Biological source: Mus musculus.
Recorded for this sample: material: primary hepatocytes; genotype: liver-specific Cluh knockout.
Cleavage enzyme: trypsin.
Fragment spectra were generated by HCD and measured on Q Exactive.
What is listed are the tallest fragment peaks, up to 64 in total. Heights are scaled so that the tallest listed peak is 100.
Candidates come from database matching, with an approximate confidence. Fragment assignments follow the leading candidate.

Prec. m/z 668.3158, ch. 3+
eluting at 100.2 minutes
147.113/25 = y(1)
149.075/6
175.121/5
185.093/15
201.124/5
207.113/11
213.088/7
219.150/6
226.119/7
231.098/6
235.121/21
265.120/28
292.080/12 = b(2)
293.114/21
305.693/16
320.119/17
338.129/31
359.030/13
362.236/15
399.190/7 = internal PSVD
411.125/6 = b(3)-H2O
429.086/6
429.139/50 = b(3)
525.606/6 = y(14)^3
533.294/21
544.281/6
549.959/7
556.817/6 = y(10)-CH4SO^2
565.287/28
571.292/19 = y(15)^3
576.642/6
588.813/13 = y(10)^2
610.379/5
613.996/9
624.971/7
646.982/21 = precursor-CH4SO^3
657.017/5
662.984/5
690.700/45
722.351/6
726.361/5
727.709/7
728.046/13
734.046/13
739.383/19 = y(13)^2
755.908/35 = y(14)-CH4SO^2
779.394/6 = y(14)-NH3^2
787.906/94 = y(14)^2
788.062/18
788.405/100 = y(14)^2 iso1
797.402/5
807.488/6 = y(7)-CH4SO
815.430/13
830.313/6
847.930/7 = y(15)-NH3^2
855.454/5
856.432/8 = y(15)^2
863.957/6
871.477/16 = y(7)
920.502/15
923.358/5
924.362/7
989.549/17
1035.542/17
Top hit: MC[+57.0215]HPSVDGFTPRLPM[+15.9949]NK [0.90]
Modified residues: carbamidomethylation on C2 and oxidation on M15
Elemental formula: C85H135N25O25S3
Monoisotopic mass: 2001.9223 Da
Precursor error: +1.6 ppm
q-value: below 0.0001
Protein: Carbamoyl-phosphate synthase [ammonia], mitochondrial (Cps1, Q8C196)
Location: 815-831
Precursor neutral mass: 2001.926 Da